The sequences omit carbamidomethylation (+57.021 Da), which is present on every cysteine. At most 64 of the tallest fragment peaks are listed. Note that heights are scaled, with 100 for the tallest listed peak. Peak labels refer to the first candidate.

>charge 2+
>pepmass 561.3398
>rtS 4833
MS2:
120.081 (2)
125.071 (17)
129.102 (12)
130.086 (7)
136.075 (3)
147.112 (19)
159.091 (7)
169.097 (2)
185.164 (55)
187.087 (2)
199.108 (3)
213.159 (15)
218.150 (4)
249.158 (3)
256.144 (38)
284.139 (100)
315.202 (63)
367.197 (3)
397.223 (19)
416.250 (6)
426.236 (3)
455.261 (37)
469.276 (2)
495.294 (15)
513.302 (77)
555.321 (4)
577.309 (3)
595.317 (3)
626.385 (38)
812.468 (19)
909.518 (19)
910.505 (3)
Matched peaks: 147.112 -> y1 +K | 218.150 -> y2 +A | 315.202 -> y3 +P | 416.250 -> y4 +T | 513.302 -> y5 +P | 626.385 -> y6 +I | 812.468 -> y7 +W | 909.518 -> y8 +P | 455.261 -> y8^2 | 213.159 -> b2 +VL | 129.102 -> y1-18 | 130.086 -> y1-17 | 495.294 -> y5-18 | 185.164 -> a2 | 169.097 -> int. PA | 199.108 -> int. PT | 256.144 -> int. PW-28 | 284.139 -> int. PW | 367.197 -> int. PTPA | 397.223 -> int. LPW | 159.091 -> imm. W
Suggested sequence: VLPWIPTPAK (prob. 99%)
PTMs: none
Molecular formula: C56H88N12O12
Share of listed intensity explained: 93%
Cleavages seen: 8 of 9
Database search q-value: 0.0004
Precursor neutral mass: 1120.665 Da
Residues the ladder does not order: V1-L2

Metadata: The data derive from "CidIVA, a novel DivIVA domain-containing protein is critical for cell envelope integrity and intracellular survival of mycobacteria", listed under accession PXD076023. The study examines the function of DivIVA-domain proteins of Mycobacterium smegmatis, here the interaction partners of Msm5083 in lipid biogenesis. Anti-FLAG immunoprecipitates from a strain expressing 3XFLAG-tagged Msm5083 and from a control strain carrying the empty 3XFLAG vector, both grown 12 h, were compared in four biological replicates each. Enzymatic digestion was performed using trypsin. Instrument: orbitrap; fragmentation: HCD.